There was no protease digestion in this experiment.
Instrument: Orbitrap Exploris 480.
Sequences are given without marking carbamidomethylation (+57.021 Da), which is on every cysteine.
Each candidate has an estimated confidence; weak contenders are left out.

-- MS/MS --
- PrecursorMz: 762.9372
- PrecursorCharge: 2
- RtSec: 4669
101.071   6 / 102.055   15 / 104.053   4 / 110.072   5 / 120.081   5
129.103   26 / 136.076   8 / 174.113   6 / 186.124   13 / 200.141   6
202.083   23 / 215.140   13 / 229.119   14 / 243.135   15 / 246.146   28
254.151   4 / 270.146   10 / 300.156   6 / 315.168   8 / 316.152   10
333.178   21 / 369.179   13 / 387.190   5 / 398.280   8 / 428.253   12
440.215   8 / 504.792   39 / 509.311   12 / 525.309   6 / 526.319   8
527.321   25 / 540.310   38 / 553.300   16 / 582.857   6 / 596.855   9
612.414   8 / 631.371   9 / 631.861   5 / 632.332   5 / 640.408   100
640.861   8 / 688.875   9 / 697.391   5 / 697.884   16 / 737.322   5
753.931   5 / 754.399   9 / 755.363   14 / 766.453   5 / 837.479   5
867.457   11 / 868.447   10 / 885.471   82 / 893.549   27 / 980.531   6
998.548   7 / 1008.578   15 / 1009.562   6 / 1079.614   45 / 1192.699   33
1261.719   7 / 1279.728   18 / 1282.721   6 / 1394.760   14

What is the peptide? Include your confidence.
1) LEGKVLPGVDALSNI	0.99

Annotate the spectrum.
  102.06 imm(E)
  186.12 int GK
  202.08 int SN
  215.14 a2
  229.12 y2-NH3
  243.14 b2
  246.15 y2
  254.15 int PGV
  300.16 b3
  315.17 y3-H2O
  316.15 y3-NH3
  333.18 y3
  369.18 int PGVD
  387.19 int DALS
  398.28 int GKVL
  428.25 b4
  440.22 int PGVDA
  504.79 b10++
  509.31 b5-H2O
  527.32 b5
  540.31 b11++
  553.30 int PGVDAL
  596.86 b12++
  612.41 a6
  631.86 b13-NH3++
  632.33 y6
  640.41 b6
  688.88 b14-NH3++
  697.39 b14++
  697.88 y14-NH3++
  753.93 prec-H2O++
  867.46 y9-H2O
  868.45 y9-NH3
  885.47 y9
  893.55 b9
  998.55 y10
  1008.58 b10
  1079.61 b11
  1192.70 b12
  1261.72 b13-H2O
  1279.73 b13
  1394.76 y14-NH3

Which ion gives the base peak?
m/z 640.408 is labelled b6, which refers to the first 6 residues (LEGKVL), charge 1+.

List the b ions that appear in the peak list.
b2, b3, b4, b5, b6, b9, b10, b11, b12, b13 and b14.